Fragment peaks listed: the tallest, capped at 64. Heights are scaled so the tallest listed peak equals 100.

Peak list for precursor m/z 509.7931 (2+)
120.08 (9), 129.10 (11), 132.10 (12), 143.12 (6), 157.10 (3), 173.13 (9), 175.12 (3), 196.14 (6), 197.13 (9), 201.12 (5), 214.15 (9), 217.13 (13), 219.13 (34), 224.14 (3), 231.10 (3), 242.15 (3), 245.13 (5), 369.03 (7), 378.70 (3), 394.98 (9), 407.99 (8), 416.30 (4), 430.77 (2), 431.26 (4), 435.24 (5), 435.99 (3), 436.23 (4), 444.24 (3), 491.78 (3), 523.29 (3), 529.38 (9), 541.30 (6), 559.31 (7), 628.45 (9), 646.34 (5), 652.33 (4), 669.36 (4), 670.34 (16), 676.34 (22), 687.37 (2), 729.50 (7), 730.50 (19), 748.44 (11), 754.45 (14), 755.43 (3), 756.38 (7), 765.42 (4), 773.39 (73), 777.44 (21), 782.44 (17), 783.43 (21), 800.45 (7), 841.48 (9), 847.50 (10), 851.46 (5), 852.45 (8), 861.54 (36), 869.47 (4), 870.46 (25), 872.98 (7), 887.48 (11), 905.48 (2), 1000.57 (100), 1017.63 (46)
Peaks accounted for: 132.10 -> y1, 219.13 -> y2, 777.44 -> y7, 242.15 -> b2, 687.37 -> b6, 800.45 -> b7, 887.48 -> b8, 444.24 -> b8++, 201.12 -> y2-H2O, 224.14 -> b2-H2O, 541.30 -> b5-NH3, 669.36 -> b6-H2O, 670.34 -> b6-NH3, 782.44 -> b7-H2O, 783.43 -> b7-NH3, 869.47 -> b8-H2O, 870.46 -> b8-NH3, 435.24 -> b8-H2O++, 214.15 -> a2
Proposed peptide: QLSKTEISL - probable
Monoisotopic mass: 1017.5706 Da
Matched intensity: 28%
Backbone bonds with an ion: 4 of 8
Protein match: Ras GTPase-activating-like protein IQGAP2 (IQGAP2, Q13576)
Position in protein: 1272-1280
Taxon: Homo sapiens
Residues whose order the peaks leave open: Q1-L2, S3-E6
Apparently also in the isolation window: GVMTVLIKR (2+, m/z 508.82): 157.10 -> b2, 175.12 -> y1, 416.30 -> y3, 529.38 -> y4, 628.45 -> y5, 729.50 -> y6

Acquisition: Biological source: Homo sapiens. The sample: material: primary tumor tissue (colon); clinical group: gastrointestinal stromal tumor; extract: HLA class I peptides (W6/32 immunoprecipitation). The peptides went into the measurement without being digested by a protease. Spectra from Orbitrap Ascend.